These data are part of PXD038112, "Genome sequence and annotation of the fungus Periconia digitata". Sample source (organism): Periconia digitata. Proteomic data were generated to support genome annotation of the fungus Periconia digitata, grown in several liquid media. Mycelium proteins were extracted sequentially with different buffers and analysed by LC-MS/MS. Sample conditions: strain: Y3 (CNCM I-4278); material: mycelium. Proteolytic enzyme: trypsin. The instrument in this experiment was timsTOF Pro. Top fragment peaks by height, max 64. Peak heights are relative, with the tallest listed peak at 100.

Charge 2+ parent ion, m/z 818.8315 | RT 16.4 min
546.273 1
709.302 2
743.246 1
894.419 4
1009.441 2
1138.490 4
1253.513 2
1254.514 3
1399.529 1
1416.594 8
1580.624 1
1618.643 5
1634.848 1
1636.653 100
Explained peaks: precursor (1636.653), y11 (1416.594), y9 (1138.490), y7 (894.419), y10 isotope (1254.514), y10 (1253.513), y8 (1009.441), b6 (743.246), y4 (546.273), y11-NH3 (1399.529)
Best match: GYYDEDGQYHSFR (firm, 99%)
Explained intensity: 93%
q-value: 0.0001
From protein: Translation initiation factor 5A-like N-terminal domain-containing protein (PDIGIT_LOCUS13997, A0A9W4UTE0)
Location: 261-273
Species: Periconia digitata
Order not shown by the fragments: G1-Y2, G7-Y9, H10-R13